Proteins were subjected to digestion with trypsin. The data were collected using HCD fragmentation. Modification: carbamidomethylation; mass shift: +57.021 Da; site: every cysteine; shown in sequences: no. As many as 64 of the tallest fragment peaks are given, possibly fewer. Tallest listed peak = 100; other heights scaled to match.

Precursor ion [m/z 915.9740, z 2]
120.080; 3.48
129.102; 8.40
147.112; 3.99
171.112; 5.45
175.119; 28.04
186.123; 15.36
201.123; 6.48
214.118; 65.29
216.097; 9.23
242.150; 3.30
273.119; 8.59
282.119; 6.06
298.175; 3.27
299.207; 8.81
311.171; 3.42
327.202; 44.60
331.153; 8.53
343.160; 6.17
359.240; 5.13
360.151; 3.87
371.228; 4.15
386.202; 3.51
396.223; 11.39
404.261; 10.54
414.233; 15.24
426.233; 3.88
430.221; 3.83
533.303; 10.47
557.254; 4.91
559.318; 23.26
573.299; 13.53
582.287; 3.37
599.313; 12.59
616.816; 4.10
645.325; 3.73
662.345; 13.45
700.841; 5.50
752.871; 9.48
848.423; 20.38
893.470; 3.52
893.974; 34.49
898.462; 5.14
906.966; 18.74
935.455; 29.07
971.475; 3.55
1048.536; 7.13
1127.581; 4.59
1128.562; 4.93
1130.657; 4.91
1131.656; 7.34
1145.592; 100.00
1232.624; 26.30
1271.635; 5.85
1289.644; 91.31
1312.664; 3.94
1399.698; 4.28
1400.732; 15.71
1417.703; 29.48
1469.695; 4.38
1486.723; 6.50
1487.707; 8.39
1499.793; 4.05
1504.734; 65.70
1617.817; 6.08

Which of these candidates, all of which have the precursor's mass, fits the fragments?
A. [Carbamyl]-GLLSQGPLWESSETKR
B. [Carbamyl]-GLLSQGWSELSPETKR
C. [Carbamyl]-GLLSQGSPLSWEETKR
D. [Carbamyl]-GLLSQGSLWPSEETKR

Candidate C.

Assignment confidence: confident, 99%
Ion assignments:
175.12  y1+
186.12  a2+
201.12  int LS
214.12  b2+
216.10  int SQ
273.12  int SQG
298.18  int SPL
299.21  a3+
327.20  b3+
360.15  int SQGS
386.20  int LSQG
396.22  b4-H2O+
404.26  y3+
414.23  b4+
533.30  y4+
573.30  y9++
582.29  b6-NH3+
599.31  b6+
616.82  y10++
645.33  y11++
662.35  y5+
700.84  y12-NH3++
752.87  y13++
848.42  y6+
906.97  precursor-H2O++
935.46  y7+
1048.54  y8+
1127.58  y9-H2O+
1128.56  y9-NH3+
1145.59  y9+
1232.62  y10+
1271.64  y11-H2O+
1289.64  y11+
1399.70  y12-H2O+
1417.70  y12+
1486.72  y13-H2O+
1487.71  y13-NH3+
1504.73  y13+
1617.82  y14+